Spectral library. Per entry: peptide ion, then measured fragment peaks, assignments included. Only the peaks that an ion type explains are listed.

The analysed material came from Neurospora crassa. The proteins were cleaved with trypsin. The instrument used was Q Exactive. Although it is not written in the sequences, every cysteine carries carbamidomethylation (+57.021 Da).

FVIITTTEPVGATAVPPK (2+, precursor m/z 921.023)
<peaks>
mz[120.081] = 23 <F immonium>
mz[129.103] = 11 <y1-H2O+>
mz[147.113] = 6 <y1+>
mz[185.165] = 5 <VI-CO internal>
mz[195.113] = 2 <PP internal>
mz[197.129] = 7 <PV internal>
mz[199.181] = 8 <II-CO internal>
mz[213.160] = 4 <VI internal>
mz[215.139] = 6 <IT internal>
mz[219.150] = 32 <a2+>
mz[226.155] = 2 <y2-H2O+>
mz[227.175] = 8 <II internal>
mz[244.166] = 25 <y2+>
mz[247.145] = 73 <b2+>
mz[254.151] = 2 <PVG internal>
mz[310.213] = 2 <IIT-H2O internal>
mz[323.209] = 4 <y3-H2O+>
mz[325.186] = 8 <PVGA internal>
mz[328.223] = 4 <IIT internal>
mz[341.219] = 100 <y3+>
mz[360.228] = 32 <b3+>
mz[440.287] = 2 <y4+>
mz[497.274] = 14 <PVGATA internal>
mz[740.426] = 5 <y8+>
mz[936.551] = 16 <y10+>
mz[1267.681] = 4 <y13+>
</peaks>
Confidence in the match: 95%

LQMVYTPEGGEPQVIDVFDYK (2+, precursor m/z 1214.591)
<peaks>
mz[101.072] = 4 <Q immonium>
mz[120.081] = 7 <F immonium>
mz[129.103] = 13 <y1-H2O+>
mz[130.087] = 5 <y1-NH3+>
mz[136.076] = 19 <Y immonium>
mz[147.113] = 9 <y1+>
mz[203.122] = 10 <MV-CO internal>
mz[225.124] = 8 <b2-NH3+>
mz[226.119] = 10 <PQ internal>
mz[227.104] = 6 <PE internal>
mz[231.117] = 11 <MV internal>
mz[242.151] = 100 <b2+>
mz[247.109] = 4 <YT-H2O internal>
mz[260.107] = 7 <QM internal>
mz[263.141] = 5 <VY internal>
mz[265.118] = 8 <YT internal>
mz[284.126] = 4 <PEG internal>
mz[310.178] = 21 <y2+>
mz[325.187] = 15 <PQV internal>
mz[346.176] = 5 <VYT-H2O internal>
mz[359.175] = 12 <QMV internal>
mz[362.172] = 2 <YTP internal>
mz[364.187] = 4 <VYT internal>
mz[373.191] = 44 <b3+>
mz[394.180] = 7 <MVY internal>
mz[425.205] = 8 <y3+>
mz[438.272] = 5 <PQVI internal>
mz[444.264] = 4 <a4+>
mz[470.191] = 10 <PEGGE internal>
mz[472.262] = 8 <b4+>
mz[495.228] = 4 <MVYT internal>
mz[553.298] = 10 <PQVID internal>
mz[572.275] = 12 <y4+>
mz[671.344] = 9 <y5+>
mz[786.368] = 11 <y6+>
mz[899.453] = 9 <y7+>
mz[1223.632] = 17 <y10+>
</peaks>
Confidence in the match: 99%

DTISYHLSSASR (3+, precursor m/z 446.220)
<peaks>
mz[110.072] = 78 <H immonium>
mz[136.076] = 100 <Y immonium>
mz[157.109] = 11 <y1-H2O+>
mz[158.093] = 20 <y1-NH3+>
mz[175.119] = 60 <y1+>
mz[189.088] = 41 <a2+>
mz[217.082] = 12 <b2+>
mz[245.127] = 12 <y2-NH3+>
mz[370.152] = 18 <SYH-H2O internal>
mz[379.202] = 38 <y7++>
mz[388.163] = 23 <SYH internal>
mz[420.219] = 7 <y4+>
mz[507.254] = 76 <y5+>
mz[620.338] = 70 <y6+>
mz[757.396] = 22 <y7+>
</peaks>
Confidence in the match: 99%

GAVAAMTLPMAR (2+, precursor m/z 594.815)
<peaks>
mz[101.072] = 41 <a2+>
mz[104.054] = 25 <M immonium>
mz[158.092] = 21 <y1-NH3+>
mz[175.120] = 100 <y1+>
mz[228.135] = 75 <b3+>
mz[457.225] = 24 <y4-NH3+>
mz[474.257] = 55 <y4+>
mz[587.342] = 27 <y5+>
mz[688.385] = 31 <y6+>
mz[819.424] = 35 <y7+>
mz[890.456] = 37 <y8+>
mz[961.497] = 28 <y9+>
</peaks>
Confidence in the match: 99%

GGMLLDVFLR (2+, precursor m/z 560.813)
<peaks>
mz[104.054] = 100 <M immonium>
mz[120.081] = 64 <F immonium>
mz[175.120] = 35 <y1+>
mz[246.091] = 37 <b3+>
mz[271.178] = 9 <y2-NH3+>
mz[288.204] = 8 <y2+>
mz[331.181] = 11 <a4+>
mz[342.204] = 6 <LLD internal>
mz[359.176] = 6 <b4+>
mz[362.170] = 7 <DVF internal>
mz[418.246] = 10 <y3-NH3+>
mz[435.272] = 11 <y3+>
mz[534.341] = 53 <y4+>
mz[649.369] = 67 <y5+>
mz[762.452] = 71 <y6+>
mz[875.536] = 30 <y7+>
</peaks>
Confidence in the match: 99%

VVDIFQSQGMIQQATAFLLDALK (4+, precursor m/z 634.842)
<peaks>
mz[101.072] = 50 <Q immonium>
mz[104.053] = 12 <M immonium>
mz[120.081] = 100 <F immonium>
mz[129.103] = 16 <y1-H2O+>
mz[130.087] = 13 <y1-NH3+>
mz[145.097] = 11 <AT-CO internal>
mz[147.113] = 24 <y1+>
mz[155.082] = 5 <AT-H2O internal>
mz[171.150] = 66 <a2+>
mz[173.093] = 6 <AT internal>
mz[186.088] = 4 <QG internal>
mz[189.069] = 11 <GM internal>
mz[199.145] = 25 <b2+>
mz[200.103] = 6 <QA internal>
mz[201.124] = 32 <DI-CO internal>
mz[216.098] = 13 <QS internal>
mz[227.176] = 5 <LL internal>
mz[229.119] = 28 <DI internal>
mz[233.166] = 15 <IF-CO internal>
mz[242.150] = 17 <IQ internal>
mz[257.126] = 7 <QQ internal>
mz[260.197] = 12 <y2+>
mz[261.159] = 11 <IF internal>
mz[273.119] = 5 <SQG internal>
mz[276.136] = 22 <FQ internal>
mz[300.155] = 18 <LDA internal>
mz[314.171] = 60 <b3+>
mz[320.160] = 5 <TAF internal>
mz[328.189] = 6 <VDI internal>
mz[331.234] = 15 <y3+>
mz[342.203] = 5 <LLD internal>
mz[376.186] = 5 <DIF internal>
mz[399.261] = 18 <a4+>
mz[427.257] = 20 <b4+>
mz[446.263] = 16 <y4+>
mz[559.348] = 33 <y5+>
mz[574.327] = 6 <b5+>
mz[672.429] = 19 <y6+>
mz[819.499] = 31 <y7+>
mz[974.495] = 5 <b9+>
mz[991.584] = 20 <y9+>
mz[1062.614] = 6 <y10+>
</peaks>
Confidence in the match: 99%